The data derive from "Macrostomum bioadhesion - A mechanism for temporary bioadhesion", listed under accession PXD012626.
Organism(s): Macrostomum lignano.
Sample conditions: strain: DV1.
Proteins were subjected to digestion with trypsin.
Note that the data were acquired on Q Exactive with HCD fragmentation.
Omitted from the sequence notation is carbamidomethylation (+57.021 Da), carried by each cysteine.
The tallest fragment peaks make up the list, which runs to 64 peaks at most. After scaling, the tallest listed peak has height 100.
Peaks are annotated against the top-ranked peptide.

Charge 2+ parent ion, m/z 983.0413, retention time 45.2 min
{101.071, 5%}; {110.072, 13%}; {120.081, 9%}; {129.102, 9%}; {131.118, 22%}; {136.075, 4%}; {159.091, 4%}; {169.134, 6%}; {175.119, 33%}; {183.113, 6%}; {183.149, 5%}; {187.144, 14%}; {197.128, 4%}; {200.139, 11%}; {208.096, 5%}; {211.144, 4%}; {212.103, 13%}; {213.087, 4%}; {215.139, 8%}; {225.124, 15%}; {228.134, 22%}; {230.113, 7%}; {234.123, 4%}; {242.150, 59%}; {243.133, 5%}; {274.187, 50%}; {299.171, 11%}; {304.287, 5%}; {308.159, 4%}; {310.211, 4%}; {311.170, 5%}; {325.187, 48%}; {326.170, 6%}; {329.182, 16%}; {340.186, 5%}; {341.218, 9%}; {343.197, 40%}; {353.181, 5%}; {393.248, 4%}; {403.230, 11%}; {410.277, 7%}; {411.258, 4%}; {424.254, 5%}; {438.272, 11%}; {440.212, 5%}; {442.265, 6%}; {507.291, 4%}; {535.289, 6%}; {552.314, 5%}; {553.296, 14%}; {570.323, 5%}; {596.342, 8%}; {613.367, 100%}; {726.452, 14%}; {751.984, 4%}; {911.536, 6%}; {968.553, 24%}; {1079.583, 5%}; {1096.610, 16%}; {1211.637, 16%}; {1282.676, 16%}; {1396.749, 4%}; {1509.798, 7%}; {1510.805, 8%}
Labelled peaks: imm(Q) = 101.07 | y1 = 175.12 | internal-IP-CO = 183.15 | internal-TI-CO = 187.14 | internal-TI-H2O = 197.13 | internal-IN-CO = 200.14 | internal-IP = 211.14 | internal-QT-H2O = 212.10 | internal-TI = 215.14 | b2-NH3 = 225.12 | internal-IN = 228.13 | internal-QT = 230.11 | b2 = 242.15 | internal-LE = 243.13 | y2 = 274.19 | internal-NLA = 299.17 | internal-TIN-H2O = 311.17 | b3-H2O = 325.19 | b3-NH3 = 326.17 | internal-TIN = 329.18 | internal-PLE = 340.19 | internal-INL = 341.22 | b3 = 343.20 | y3 = 403.23 | b4-H2O = 438.27 | internal-TINL = 442.27 | b5-H2O = 552.31 | b5-NH3 = 553.30 | b5 = 570.32 | y5-NH3 = 596.34 | y5 = 613.37 | y6 = 726.45 | y8 = 911.54 | y9 = 968.55 | y10-NH3 = 1079.58 | y10 = 1096.61 | y11 = 1211.64 | y12 = 1282.68 | y14 = 1509.80 | y14 M+1 = 1510.81
What it could be:
* LQTINLADQGGQIPLEVR 99%
PTMs: none
Theoretical neutral mass: 1964.0691 Da
Mass error: -0.5 ppm
Matched intensity: 82%
Order not shown by the fragments: L1-Q2, G11-Q12, P14-L15